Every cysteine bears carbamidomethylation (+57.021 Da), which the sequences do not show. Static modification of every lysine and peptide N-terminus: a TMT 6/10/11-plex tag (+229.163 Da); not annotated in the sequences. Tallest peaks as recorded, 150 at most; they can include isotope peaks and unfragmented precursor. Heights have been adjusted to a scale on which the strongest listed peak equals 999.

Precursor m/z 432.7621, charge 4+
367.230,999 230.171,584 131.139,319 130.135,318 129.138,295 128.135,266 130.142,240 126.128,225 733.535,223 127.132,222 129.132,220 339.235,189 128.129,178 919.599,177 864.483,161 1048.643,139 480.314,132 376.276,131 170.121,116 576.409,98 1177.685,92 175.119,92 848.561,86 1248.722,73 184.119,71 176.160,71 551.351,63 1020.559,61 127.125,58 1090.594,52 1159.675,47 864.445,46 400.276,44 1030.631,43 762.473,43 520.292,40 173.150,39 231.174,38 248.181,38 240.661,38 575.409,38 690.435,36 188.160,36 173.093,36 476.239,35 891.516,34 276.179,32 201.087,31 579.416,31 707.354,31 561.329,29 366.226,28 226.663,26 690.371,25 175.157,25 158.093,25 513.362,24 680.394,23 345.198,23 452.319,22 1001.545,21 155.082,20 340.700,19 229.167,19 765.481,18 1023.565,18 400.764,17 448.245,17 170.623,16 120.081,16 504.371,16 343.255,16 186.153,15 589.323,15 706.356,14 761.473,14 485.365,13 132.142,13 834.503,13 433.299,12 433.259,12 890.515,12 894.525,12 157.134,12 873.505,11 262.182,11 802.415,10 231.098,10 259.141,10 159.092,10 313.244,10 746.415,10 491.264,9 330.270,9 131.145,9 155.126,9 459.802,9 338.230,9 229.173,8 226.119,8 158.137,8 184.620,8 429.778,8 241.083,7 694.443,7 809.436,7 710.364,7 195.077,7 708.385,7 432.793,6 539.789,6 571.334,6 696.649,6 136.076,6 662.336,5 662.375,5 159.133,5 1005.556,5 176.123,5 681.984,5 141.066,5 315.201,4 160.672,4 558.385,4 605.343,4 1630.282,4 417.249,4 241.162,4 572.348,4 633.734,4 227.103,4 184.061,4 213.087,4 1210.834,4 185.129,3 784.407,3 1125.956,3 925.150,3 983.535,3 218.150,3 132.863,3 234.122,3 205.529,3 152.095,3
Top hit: HIAEEADKK
Reliability: high
Chemical formula: C68[13C]12H133N16[15N]3O22
Theoretical neutral mass: 1727.0186 Da
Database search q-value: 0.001
Order not fixed by the main ion series: none
Fragment matches:
367.230,b(1)
230.171,whole tag
131.139,tag reporter
130.135,tag reporter
129.138,tag reporter
128.135,tag reporter
130.142,tag reporter
126.128,tag reporter
733.535,y(2)
127.132,tag reporter
129.132,tag reporter
339.235,a(1)
128.129,tag reporter
919.599,y(4)
1048.643,y(5)
480.314,b(2)
376.276,y(1)
1177.685,y(6)
848.561,y(3)
1248.722,y(7)
184.119,b(1)++
551.351,b(3)
127.125,tag reporter
1159.675,y(6)-H2O
1030.631,y(5)-H2O
231.174,whole tag 13C
240.661,b(2)++
173.093,int AE-CO
276.179,b(3)++
201.087,int AE
680.394,b(4)
452.319,a(2)
340.700,b(4)++
132.142,tag reporter 13C
157.134,int IA-CO
131.145,tag reporter
184.620,b(1)++ 13C
809.436,b(5)
241.162,b(2)++ 13C
185.129,int IA

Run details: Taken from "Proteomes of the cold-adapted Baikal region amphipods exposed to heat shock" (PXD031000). Recorded for this sample: organism: Eulimnogammarus verrucosus; material: whole body; mixed conditions: heat shock (24.6 °C, 24 h), control 6 °C before and after exposition, pooled reference. The peptides result from digestion with trypsin. Measured on Q Exactive. Fragments with a clear isotope pattern were recalculated as singly charged ions.